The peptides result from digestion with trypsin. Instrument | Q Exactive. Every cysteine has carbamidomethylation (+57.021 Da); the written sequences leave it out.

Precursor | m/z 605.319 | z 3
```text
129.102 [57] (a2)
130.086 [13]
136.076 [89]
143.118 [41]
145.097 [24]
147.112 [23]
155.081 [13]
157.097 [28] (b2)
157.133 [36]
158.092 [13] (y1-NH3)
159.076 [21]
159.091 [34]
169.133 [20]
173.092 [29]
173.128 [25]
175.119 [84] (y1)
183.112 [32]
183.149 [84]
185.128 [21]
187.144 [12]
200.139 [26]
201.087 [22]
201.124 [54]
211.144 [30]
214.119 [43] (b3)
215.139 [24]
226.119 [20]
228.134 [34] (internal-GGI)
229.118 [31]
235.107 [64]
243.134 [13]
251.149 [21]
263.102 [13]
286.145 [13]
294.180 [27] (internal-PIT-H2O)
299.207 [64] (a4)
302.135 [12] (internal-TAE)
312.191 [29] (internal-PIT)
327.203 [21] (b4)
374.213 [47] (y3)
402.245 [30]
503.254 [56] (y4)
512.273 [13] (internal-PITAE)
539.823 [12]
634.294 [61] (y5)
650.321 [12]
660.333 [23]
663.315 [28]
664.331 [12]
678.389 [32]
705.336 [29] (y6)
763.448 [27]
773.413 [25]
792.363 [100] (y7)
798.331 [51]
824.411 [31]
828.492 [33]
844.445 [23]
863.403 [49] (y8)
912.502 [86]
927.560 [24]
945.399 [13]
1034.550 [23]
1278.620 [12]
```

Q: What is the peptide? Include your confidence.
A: VGGIPITAELASAMEAQR - 99%

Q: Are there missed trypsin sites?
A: None were missed.

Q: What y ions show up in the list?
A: y1, y3, y4, y5, y6, y7 and y8.